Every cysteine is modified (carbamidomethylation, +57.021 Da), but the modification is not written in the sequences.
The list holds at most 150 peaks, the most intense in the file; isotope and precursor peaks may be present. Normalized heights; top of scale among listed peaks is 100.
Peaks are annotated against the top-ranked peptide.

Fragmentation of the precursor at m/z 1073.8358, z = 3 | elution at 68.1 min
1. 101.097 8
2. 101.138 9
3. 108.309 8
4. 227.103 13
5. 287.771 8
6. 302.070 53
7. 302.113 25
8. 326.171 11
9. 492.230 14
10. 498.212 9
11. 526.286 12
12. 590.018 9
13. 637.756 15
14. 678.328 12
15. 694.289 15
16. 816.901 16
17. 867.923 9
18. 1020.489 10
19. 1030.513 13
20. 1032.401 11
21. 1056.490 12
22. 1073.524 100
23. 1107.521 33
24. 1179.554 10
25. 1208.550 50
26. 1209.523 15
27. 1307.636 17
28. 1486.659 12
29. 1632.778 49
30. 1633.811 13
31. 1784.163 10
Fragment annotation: 492.230 y4, 678.328 y6, 1020.489 y9, 1107.521 y10, 1208.550 y11, 1307.636 y12, 1632.778 y15, 816.901 y15^2+, 1032.401 b9, 637.756 b11^2+, 694.289 b12^2+, 1486.659 b13, 227.103 PE internal, 326.171 PEV internal, 526.286 PEVVT internal
Top candidate: M[+15.9949]EDNGKPEDNQLVTPEVVTSQDVSVEESK
Match probability: 90%
Not ruled out: none
Modified residues: oxidation on M1; Molecular formula: C132H215N35O56S; Calculated mass: 3218.4773 Da; Mass error: +2.6 ppm; Measured neutral mass: 3218.486 Da; Order not fixed by the main ion series: M1-D9, N10-Q11, P15-V17, Q21-V23, S24-V25, E26-K29

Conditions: The sample was prepared from Arabidopsis thaliana. Conditions of this sample: strain: Columbia-0; genotype: wild type. Enzyme: trypsin. How were the spectra acquired? On Q Exactive HF, using HCD.